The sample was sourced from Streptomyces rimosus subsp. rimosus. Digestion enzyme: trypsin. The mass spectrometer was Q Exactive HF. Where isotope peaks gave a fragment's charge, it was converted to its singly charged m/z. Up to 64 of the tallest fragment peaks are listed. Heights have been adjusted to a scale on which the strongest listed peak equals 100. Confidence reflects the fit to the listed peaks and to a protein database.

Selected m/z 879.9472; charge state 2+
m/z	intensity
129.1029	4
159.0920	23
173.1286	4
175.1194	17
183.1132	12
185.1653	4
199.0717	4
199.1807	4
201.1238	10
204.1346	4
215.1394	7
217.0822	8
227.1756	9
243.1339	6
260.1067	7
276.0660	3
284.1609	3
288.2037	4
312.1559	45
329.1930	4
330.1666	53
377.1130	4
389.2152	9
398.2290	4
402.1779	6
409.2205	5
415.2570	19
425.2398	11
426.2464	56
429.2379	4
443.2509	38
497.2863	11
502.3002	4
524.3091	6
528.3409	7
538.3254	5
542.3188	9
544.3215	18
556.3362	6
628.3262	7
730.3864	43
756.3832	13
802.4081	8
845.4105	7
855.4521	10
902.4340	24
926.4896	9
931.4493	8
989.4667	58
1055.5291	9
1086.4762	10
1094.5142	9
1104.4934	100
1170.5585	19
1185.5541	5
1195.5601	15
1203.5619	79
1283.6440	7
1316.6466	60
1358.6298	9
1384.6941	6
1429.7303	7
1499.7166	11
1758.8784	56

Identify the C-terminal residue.
Arginine (R)

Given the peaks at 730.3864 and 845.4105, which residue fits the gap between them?
Subtraction gives 115.0241, which matches the residue mass of aspartate (D) (115.0269).

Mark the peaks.
173.13 a2
175.12 y1
183.11 b2-H2O
199.07 internal SE-H2O
199.18 internal IL-CO
201.12 b2
215.14 internal EI-CO
217.08 internal SE
227.18 internal IL
243.13 internal EI
288.20 y2
312.16 b3-H2O
330.17 b3
415.26 a4
425.24 b4-H2O
443.25 b4
528.34 a5
538.33 b5-H2O
544.32 y5
556.34 b5
730.39 y7
845.41 y8
902.43 y9
989.47 y10
1086.48 y11-H2O
1104.49 y11
1185.55 y12-H2O
1203.56 y12
1316.65 y13
1429.73 y14

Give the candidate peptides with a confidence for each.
{"LSEILVDSGDGEGAQLR": "99%"}

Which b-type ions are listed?
b2, b3, b4 and b5.